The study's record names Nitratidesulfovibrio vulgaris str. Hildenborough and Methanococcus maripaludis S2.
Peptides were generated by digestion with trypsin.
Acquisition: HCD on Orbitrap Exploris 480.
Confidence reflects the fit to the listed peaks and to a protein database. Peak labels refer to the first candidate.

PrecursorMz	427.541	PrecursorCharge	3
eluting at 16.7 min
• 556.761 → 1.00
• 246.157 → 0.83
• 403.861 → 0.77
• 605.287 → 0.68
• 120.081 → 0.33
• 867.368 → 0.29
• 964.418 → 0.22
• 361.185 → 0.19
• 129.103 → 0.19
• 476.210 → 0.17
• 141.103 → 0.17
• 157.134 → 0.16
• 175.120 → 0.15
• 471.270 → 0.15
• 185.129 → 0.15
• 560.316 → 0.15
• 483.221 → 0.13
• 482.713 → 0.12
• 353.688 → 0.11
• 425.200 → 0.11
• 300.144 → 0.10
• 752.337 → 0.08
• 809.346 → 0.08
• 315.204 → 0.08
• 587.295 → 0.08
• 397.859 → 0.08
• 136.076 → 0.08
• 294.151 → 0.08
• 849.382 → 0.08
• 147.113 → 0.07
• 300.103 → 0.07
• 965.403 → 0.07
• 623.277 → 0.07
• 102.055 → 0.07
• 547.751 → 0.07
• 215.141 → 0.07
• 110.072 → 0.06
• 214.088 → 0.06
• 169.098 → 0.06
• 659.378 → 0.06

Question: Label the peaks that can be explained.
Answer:
y1: 175.120
y2: 246.157
y3: 361.185
y4: 476.210
y5: 623.277
y7: 809.346
y8++: 483.221
y9++: 556.761
y10++: 605.287
y10+++: 403.861
b2: 169.098
y9-H2O++: 547.751
a2: 141.103
int PFRGE: 587.295
imm(E): 102.055
imm(F): 120.081

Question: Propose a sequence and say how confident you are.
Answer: APFRGEFDDAR (99%)